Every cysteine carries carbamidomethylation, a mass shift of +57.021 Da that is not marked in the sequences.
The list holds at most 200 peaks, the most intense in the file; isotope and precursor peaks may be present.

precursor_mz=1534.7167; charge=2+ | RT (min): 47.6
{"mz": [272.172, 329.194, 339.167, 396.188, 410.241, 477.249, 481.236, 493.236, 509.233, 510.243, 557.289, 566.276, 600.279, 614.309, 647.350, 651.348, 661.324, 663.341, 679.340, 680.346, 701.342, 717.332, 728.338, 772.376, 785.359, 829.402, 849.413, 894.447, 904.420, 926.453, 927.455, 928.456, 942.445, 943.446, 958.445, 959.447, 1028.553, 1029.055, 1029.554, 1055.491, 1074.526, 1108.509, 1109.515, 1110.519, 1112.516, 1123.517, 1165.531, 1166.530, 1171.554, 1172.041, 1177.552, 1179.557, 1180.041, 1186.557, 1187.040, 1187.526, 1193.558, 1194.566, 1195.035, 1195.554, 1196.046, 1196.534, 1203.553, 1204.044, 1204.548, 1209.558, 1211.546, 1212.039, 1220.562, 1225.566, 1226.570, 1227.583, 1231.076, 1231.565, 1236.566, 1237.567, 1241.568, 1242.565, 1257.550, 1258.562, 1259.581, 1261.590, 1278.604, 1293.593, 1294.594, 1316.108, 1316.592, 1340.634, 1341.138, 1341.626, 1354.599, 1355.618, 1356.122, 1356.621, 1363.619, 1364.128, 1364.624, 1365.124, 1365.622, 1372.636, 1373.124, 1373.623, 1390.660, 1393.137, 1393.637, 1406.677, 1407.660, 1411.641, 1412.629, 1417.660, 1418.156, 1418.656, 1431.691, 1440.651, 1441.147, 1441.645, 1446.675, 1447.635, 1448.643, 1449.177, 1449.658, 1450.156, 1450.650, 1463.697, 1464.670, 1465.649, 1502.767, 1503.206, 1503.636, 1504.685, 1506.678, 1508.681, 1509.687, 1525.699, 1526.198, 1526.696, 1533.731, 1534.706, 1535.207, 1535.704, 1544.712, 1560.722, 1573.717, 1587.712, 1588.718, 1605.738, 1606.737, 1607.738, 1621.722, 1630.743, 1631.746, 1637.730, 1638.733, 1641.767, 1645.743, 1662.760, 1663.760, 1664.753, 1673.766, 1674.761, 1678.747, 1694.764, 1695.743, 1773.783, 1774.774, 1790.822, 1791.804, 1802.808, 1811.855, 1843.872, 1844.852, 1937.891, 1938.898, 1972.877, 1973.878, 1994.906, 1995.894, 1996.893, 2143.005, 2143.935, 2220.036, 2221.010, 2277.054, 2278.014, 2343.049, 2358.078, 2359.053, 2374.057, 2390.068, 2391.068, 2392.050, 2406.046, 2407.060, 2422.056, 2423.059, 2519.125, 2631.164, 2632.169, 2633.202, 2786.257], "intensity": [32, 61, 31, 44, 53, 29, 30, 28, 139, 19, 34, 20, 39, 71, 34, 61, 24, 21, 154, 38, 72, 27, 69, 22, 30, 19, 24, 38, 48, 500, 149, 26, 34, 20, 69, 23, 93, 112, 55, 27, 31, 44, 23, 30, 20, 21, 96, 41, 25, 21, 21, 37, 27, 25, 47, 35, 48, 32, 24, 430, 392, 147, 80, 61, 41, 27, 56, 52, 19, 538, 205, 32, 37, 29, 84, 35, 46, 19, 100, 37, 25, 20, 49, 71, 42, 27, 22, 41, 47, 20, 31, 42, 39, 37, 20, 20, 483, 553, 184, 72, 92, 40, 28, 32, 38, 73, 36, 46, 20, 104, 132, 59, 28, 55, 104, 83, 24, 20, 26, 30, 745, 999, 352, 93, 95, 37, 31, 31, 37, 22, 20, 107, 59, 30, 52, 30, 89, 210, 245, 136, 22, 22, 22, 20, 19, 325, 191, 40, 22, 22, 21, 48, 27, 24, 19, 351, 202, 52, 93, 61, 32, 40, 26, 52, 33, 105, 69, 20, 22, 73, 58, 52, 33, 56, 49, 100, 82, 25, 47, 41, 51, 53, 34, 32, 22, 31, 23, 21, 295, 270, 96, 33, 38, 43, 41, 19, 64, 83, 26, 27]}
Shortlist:
  GLP(ox)GPP(ox)GAP(ox)GPQGFQGPPGEP(ox)GEPGASGPMGPR (75%)
  something unlisted (25%)
Interpreted peaks: 272.172: y2, 329.194: y3, 339.167: internal-PP(ox)GA, 396.188: internal-P(ox)GPQ, 509.233: internal-P(ox)GPP(ox)GA, 557.289: y5, 600.279: internal-P(ox)GPQGF, 614.309: y6, 651.348: a8, 661.324: b8-H2O, 679.340: b8, 680.346: b8 M+1, 701.342: y7, 772.376: y8, 829.402: y9, 849.413: b10, 926.453: y10, 927.455: y10 M+1, 928.456: y10 M+2, 1055.491: y11, 1074.526: b12, 1110.519: y23^2, 1112.516: y12, 1186.557: y25-H2O^2, 1187.040: y25-NH3^2, 1195.554: y25^2, 1196.046: y25^2 M+1, 1225.566: y13, 1226.570: y13 M+1, 1227.583: y13 M+2, 1231.076: y26^2, 1259.581: y27^2, 1261.590: b14-NH3, 1278.604: b14, 1316.108: y28^2, 1354.599: y14, 1355.618: y29-H2O^2, 1356.122: y29-H2O^2 M+1, 1356.621: y29-H2O^2 M+2, 1364.624: y29^2, 1365.124: y29^2 M+1, 1365.622: y29^2 M+2, 1393.137: y30^2, 1393.637: y30^2 M+1, 1406.677: b15, 1411.641: y15, 1440.651: y31-H2O^2, 1441.147: y31-H2O^2 M+1, 1441.645: y31-H2O^2 M+2, 1446.675: b16-NH3, 1449.658: y31^2, 1450.156: y31^2 M+1, 1450.650: y31^2 M+2, 1463.697: b16, 1508.681: y16, 1509.687: y16 M+1, 1525.699: precursor-H2O^2, 1526.198: precursor-H2O^2 M+1, 1526.696: precursor-H2O^2 M+2, 1560.722: b17, 1587.712: y17-H2O, 1588.718: y17-H2O M+1, 1605.738: y17, 1606.737: y17 M+1, 1607.738: y17 M+2, 1645.743: y18-NH3, 1662.760: y18, 1663.760: y18 M+1, 1664.753: y18 M+2, 1773.783: y19-NH3, 1774.774: y19-NH3 M+1, 1790.822: y19, 1843.872: b20, 1937.891: y20, 1938.898: y20 M+1, 1994.906: y21, 1995.894: y21 M+1, 1996.893: y21 M+2, 2143.005: b23, 2220.036: y23, 2277.054: y24, 2390.068: y25, 2391.068: y25 M+1, 2631.164: y28, 2632.169: y28 M+1

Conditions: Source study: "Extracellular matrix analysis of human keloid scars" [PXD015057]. This one is from Homo sapiens. The peptides come from proteins digested with trypsin. The data come from Q Exactive.